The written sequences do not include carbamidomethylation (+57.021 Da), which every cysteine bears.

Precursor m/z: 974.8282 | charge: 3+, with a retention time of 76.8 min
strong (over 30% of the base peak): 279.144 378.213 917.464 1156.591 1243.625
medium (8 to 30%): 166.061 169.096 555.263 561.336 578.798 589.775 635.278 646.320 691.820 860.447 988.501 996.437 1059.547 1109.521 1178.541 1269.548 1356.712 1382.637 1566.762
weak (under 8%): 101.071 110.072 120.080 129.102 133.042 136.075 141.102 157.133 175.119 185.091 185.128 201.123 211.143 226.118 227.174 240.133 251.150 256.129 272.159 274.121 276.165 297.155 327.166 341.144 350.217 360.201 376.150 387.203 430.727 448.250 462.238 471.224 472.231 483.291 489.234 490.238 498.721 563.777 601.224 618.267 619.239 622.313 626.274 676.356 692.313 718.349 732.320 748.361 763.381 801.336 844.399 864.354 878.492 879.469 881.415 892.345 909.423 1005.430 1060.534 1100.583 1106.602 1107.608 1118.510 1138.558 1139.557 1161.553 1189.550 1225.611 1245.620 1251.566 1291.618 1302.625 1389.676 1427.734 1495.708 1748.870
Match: [Formyl]-HLVPGADYDLCLLALSPAAGPSDLTATR
Match confidence: possible
Observed mass: 2921.463 Da
Marked peaks:
y1: 175.119
y2: 276.165
y4: 448.250
y5: 561.336
y6: 676.356
y7: 763.381
y8: 860.447
y8^2: 430.727
y9: 917.464
y10: 988.501
y11: 1059.547
y12: 1156.591
y12^2: 578.798
y13: 1243.625
y13^2: 622.313
y14: 1356.712
y15: 1427.734
b1: 166.061
b2: 279.144
b3: 378.213
b7: 718.349
b8: 881.415
b9: 996.437
b9^2: 498.721
b10: 1109.521
b10^2: 555.263
b11: 1269.548
b11^2: 635.278
b12: 1382.637
b12^2: 691.820
b13: 1495.708
b13^2: 748.361
b14: 1566.762
y5-18^2: 272.159
y12-17: 1139.557
y13-18: 1225.611
b3-18: 360.201
b11-18^2: 626.274
b16-18: 1748.870
a2: 251.150
a3: 350.217
internal PA-28: 141.102
internal LA-28: 157.133
internal PA: 169.096
internal SP: 185.091
internal LA: 185.128
internal LS: 201.123
internal PGA: 226.118
internal LL: 227.174
internal PAA: 240.133
internal SPA: 256.129
internal LC: 274.121
internal PAAG: 297.155
internal SPAA: 327.166
internal PGAD: 341.144
internal LCL: 387.203
internal PGADYD: 619.239
imm. H: 110.072
imm. C(cam): 133.042
imm. Y: 136.075
b12^2 iso1: 692.313
y11 iso1: 1060.534

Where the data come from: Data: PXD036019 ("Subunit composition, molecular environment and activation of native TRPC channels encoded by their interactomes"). Organisms in this study: Mus musculus and Rattus norvegicus. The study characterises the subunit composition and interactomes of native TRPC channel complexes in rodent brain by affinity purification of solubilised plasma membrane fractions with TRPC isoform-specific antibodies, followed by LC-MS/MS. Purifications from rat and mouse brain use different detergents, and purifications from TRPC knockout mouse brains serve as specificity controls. Digestion of the proteins employed trypsin.